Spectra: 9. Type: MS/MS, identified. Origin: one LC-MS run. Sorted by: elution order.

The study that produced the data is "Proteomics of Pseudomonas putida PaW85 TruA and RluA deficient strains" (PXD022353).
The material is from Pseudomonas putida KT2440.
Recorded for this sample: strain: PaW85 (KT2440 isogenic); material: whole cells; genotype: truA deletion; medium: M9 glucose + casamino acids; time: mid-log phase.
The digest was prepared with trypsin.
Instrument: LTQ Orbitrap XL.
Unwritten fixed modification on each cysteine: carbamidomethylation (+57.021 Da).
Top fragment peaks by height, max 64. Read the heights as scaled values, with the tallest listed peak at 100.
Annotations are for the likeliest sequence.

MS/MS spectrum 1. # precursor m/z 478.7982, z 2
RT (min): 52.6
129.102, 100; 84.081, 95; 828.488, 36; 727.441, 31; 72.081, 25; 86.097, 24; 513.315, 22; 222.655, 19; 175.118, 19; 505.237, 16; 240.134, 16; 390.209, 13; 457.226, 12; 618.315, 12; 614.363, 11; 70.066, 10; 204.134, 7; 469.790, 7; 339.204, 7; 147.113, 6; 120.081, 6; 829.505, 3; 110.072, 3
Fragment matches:
  175.118 y1 +R
  513.315 y4 +PQL
  614.363 y5 +T
  727.441 y6 +L
  828.488 y7 +T
  469.790 precursor-H2O^2
  339.204 PQL internal
  70.066 imm. P
  84.081 imm. K-NH3
  86.097 imm. L/I
First choice: KTLTPQLR 99%
Modifications: none
Error: +0.4 ppm
Bond coverage: 5 of 7
Measured neutral mass: 955.582 Da

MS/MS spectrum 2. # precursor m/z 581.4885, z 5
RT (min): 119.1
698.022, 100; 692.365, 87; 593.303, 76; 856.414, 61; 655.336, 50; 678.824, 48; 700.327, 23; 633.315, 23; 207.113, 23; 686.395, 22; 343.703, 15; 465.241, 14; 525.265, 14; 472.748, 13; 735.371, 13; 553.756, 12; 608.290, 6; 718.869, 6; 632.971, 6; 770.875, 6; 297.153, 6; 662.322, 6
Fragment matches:
  553.756 y9^2
  678.824 y11^2 +HL
  735.371 y12^2 +I
  770.875 y13^2 +A
  856.414 y15^2 +GN
  632.971 y17^3 +GQ
  700.327 y19^3 +SD
  465.241 b4
  593.303 b5 +Q
  297.153 b5^2
  692.365 b6 +V
First choice: HVEVQVLSDGQGNAIHLGDRDCSLQR 90%
Modifications: only the fixed ones
Error: -1.5 ppm
Bond coverage: 10 of 25
Measured neutral mass: 2902.406 Da

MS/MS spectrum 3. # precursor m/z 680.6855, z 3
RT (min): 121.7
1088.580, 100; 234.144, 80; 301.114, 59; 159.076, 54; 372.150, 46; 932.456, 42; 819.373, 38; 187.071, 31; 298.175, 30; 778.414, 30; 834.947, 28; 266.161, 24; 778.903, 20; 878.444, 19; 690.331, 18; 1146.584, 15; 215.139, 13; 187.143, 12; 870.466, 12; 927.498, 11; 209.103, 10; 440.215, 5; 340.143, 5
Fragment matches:
  234.144 y2 +SK
  878.444 y8
  1088.580 y10 +PL
  778.414 y14^2
  834.947 y15^2 +L
  870.466 y16^2 +A
  927.498 y17^2 +N
  187.071 b2 +DA
  301.114 b3 +N
  372.150 b4 +A
  159.076 a2
  209.103 AH internal
  266.161 HK internal
  298.175 PLS internal
  340.143 MAH internal
First choice: DANALMAHKPLSIETVDSK 90%
Modifications: none
Error: -0.5 ppm
Bond coverage: 7 of 18
Measured neutral mass: 2039.035 Da

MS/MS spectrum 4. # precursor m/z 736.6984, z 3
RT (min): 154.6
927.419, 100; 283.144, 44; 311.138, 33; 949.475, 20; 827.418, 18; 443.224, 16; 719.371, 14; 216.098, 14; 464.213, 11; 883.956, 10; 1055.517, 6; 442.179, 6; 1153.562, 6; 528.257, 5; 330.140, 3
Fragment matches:
  927.419 y7
  464.213 y7^2
  1055.517 y8 +K
  528.257 y8^2
  827.418 y13^2
  883.956 y14^2 +L
  949.475 y15^2 +M
  311.138 b2 +YF
  442.179 b3 +M
  1153.562 b9
  283.144 a2
First choice: YFMLKQDNIKPEEYFSR 90%
Modifications: none
Error: +0.6 ppm
Bond coverage: 5 of 16
Measured neutral mass: 2207.073 Da

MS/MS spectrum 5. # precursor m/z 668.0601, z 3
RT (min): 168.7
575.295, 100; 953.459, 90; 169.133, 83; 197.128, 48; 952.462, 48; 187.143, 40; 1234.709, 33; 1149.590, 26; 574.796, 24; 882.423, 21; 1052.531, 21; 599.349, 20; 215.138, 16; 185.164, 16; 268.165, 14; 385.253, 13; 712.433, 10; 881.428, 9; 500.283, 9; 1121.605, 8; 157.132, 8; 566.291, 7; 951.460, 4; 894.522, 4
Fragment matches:
  385.253 y3 +IPR
  500.283 y4 +D
  599.349 y5 +V
  712.433 y6 +L
  1234.709 y12
  894.522 y18^2
  215.138 b2 +TL
  197.128 b2-H2O
  187.143 a2
First choice: TLSPLAGKPAPASVLVDIPR 90%
Modifications: none
Error: -1.9 ppm
Bond coverage: 6 of 19
Measured neutral mass: 2001.158 Da

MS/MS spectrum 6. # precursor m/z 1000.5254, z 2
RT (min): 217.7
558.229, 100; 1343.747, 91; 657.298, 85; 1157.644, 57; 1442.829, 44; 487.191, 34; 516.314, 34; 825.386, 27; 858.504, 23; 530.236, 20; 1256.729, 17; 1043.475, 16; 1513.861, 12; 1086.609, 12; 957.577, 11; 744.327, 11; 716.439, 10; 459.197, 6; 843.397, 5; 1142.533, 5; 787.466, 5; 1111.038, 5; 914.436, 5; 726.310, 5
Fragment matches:
  516.314 y6
  716.439 y8 +SI
  787.466 y9 +A
  858.504 y10 +A
  957.577 y11 +V
  1086.609 y12 +E
  1157.644 y13 +A
  1256.729 y14 +V
  1343.747 y15 +S
  1442.829 y16 +V
  1513.861 y17 +A
  487.191 b4
  558.229 b5 +A
  657.298 b6 +V
  744.327 b7 +S
  843.397 b8 +V
  914.436 b9 +A
  1043.475 b10 +E
  1142.533 b11 +V
  726.310 b7-H2O
  825.386 b8-H2O
  459.197 a4
  530.236 a5
First choice: SFDHAVSVAEVAASIGAGLAK 99%
Modifications: none
Error: -0.6 ppm
Bond coverage: 11 of 20
Measured neutral mass: 1999.036 Da

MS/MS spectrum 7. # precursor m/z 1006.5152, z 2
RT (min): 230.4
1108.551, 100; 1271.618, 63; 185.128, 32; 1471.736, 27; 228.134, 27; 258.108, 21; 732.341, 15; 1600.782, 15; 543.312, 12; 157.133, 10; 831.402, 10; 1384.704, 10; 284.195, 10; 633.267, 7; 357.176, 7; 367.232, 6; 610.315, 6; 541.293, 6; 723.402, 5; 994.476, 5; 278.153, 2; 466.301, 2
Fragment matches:
  278.153 y2 +MK
  1108.551 y9
  1271.618 y10 +Y
  1384.704 y11 +I
  1471.736 y12 +S
  1600.782 y13 +E
  185.128 b2 +AL
  284.195 b3 +V
  541.293 b5 +QE
  994.476 y8-NH3
  610.315 b6-H2O
  723.402 b7-H2O
  157.133 a2
  228.134 VQ internal
  258.108 QE internal
  357.176 VQE internal
  633.267 PQFME internal
  732.341 PQFMEV internal
First choice: ALVQESIYPQFMEVVMK 99%
Modifications: none
Error: -0.0 ppm
Bond coverage: 8 of 16
Measured neutral mass: 2011.016 Da

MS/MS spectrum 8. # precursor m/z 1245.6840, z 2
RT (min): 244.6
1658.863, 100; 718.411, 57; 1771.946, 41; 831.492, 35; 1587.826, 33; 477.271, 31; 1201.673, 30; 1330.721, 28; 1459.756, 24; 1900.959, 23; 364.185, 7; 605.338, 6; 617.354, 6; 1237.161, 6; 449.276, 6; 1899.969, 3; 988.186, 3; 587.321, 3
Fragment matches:
  617.354 y6
  1201.673 y12
  1330.721 y13 +E
  1459.756 y14 +E
  1587.826 y15 +Q
  1899.969 y18 +QIA
  477.271 b4
  718.411 b6 +LQ
  831.492 b7 +I
  1658.863 b15
  1771.946 b16 +L
  449.276 a4
  364.185 LSY internal
  1900.959 y18+i
First choice: ILSYLQIAQEEGAELLTGGKVEK selected as M+1 90%
Modifications: none
Bond coverage: 11 of 22
Measured neutral mass: 2489.353 Da (M+1 peak)

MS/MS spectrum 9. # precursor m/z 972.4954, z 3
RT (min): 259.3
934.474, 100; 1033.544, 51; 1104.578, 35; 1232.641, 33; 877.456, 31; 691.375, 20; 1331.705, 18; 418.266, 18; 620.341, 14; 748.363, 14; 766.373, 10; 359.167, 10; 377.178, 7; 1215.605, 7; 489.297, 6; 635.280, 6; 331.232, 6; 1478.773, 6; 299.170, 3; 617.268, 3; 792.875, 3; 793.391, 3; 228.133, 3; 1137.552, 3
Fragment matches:
  331.232 y3 +AIK
  418.266 y4 +S
  489.297 y5 +A
  620.341 y6 +M
  691.375 y7 +A
  877.456 y8 +W
  934.474 y9 +G
  1033.544 y10 +V
  1104.578 y11 +A
  1232.641 y12 +Q
  1331.705 y13 +V
  1478.773 y14 +F
  766.373 b7
  1137.552 b11
  1215.605 y12-NH3
  635.280 b6-H2O
  748.363 b7-H2O
  228.133 NL internal
  299.170 NLA internal
  359.167 TQF-H2O internal
  377.178 TQF internal
First choice: EAGFFTISGNLATQFVQAVGWAMASAIK 99%
Modifications: none
Error: -1.5 ppm
Bond coverage: 14 of 27
Measured neutral mass: 2914.464 Da